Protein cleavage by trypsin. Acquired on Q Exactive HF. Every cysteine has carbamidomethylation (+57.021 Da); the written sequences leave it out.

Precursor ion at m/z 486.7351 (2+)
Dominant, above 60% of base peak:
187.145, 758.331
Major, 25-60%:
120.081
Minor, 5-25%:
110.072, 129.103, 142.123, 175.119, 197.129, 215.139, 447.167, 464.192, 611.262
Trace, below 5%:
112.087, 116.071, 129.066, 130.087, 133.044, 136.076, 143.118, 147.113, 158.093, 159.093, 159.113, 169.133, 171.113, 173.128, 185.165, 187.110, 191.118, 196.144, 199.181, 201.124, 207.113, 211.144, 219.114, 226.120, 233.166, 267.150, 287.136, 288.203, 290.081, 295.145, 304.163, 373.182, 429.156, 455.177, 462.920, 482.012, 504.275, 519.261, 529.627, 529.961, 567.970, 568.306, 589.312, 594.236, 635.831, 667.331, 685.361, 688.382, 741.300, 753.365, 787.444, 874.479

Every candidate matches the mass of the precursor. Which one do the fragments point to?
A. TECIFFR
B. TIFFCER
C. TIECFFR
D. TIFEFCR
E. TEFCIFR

B, which is TIFFCER.

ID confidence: confident, 99%
Marked peaks:
112.087,immonium R-NH3
120.081,immonium F
133.044,immonium C(cam)
158.093,y1-NH3
175.119,y1
187.145,a2
197.129,b2-H2O
215.139,b2
267.150,internal FF-CO
287.136,y2-NH3
290.081,internal CE
295.145,internal FF
304.163,y2
447.167,y3-NH3
455.177,internal FFC
464.192,y3
594.236,y4-NH3
611.262,y4
741.300,y5-NH3
758.331,y5